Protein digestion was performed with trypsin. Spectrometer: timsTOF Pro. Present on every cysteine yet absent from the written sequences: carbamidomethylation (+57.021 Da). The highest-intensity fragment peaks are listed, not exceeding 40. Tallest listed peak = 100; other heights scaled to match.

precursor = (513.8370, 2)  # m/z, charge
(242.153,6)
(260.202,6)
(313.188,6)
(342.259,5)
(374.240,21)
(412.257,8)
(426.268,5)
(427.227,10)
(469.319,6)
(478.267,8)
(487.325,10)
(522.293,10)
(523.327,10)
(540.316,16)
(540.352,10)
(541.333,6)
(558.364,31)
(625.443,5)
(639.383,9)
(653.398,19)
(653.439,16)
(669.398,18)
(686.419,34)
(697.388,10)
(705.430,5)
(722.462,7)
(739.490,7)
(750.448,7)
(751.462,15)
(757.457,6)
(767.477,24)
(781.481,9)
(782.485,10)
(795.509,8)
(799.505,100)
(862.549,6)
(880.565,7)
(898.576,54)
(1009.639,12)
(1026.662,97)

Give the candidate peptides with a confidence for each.
* KVLQALNIK, 99%

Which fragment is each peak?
{"y2": 260.202, "y3": 374.240, "y4": 487.325, "y5": 558.364, "y6": 686.419, "y7": 799.505, "y8": 898.576, "b4": 469.319, "b5": 540.352, "b6": 653.439, "b7": 767.477, "b8": 880.565, "y5-NH3": 541.333, "y6-NH3": 669.398, "y7-NH3": 782.485, "b5-NH3": 523.327, "b7-NH3": 750.448, "b8-H2O": 862.549, "a6": 625.443, "a7": 739.490, "internal-LQ": 242.153, "internal-LQA": 313.188, "internal-VLQA": 412.257}

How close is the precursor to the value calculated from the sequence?
The computed m/z is 513.8371; the error is therefore -0.3 ppm.

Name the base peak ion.
m/z 799.505 = y7; the last 7 residues (LQALNIK), charge 1+.

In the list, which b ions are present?
b4, b5, b6, b7 and b8.